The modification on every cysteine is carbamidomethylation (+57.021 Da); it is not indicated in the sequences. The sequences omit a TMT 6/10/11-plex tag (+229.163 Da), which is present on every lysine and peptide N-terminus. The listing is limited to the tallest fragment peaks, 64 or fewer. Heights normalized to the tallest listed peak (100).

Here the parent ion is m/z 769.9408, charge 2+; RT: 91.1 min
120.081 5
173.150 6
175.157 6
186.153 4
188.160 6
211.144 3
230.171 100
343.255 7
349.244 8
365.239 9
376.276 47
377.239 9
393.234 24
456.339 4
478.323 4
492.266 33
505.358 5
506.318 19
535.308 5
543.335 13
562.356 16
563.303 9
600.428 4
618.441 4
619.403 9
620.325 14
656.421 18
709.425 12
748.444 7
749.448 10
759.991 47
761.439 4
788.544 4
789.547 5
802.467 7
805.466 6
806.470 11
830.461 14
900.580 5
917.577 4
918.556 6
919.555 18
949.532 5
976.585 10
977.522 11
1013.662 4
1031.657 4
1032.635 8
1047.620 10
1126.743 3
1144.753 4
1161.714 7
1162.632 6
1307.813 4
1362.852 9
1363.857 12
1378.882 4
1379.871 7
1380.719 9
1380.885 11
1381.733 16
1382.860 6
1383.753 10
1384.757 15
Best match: FDAGPLFWK
Reliability: high
Modified residues: only the fixed ones
Molecular formula: C71[13C]8H113N13[15N]2O16
Calculated monoisotopic mass: 1537.8699 Da
Error: -1.8 ppm
Share of listed intensity explained: 46%
Termini: one end was not made by the enzyme
Fragment ions: y_1 (376.276) | y_2 (562.356) | y_3 (709.425) | y_5 (919.555) | y_6 (976.585) | y_7 (1047.620) | b_1 (377.239) | b_2 (492.266) | b_3 (563.303) | b_4 (620.325) | b_6 (830.461) | b_7 (977.522) | a_1 (349.244) | a_3 (535.308) | a_6 (802.467) | a_7 (949.532) | F immonium (120.081) | tag ion (230.171)

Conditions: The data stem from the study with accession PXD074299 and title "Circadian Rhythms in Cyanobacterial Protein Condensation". Sample origin: Synechococcus elongatus PCC 7942 = FACHB-805. Recorded for this sample: strain: PCC 7942; time: dusk; extract: soluble supernatant fraction. Digestion enzyme: trypsin. How were the spectra acquired? On Orbitrap Fusion Lumos, using HCD.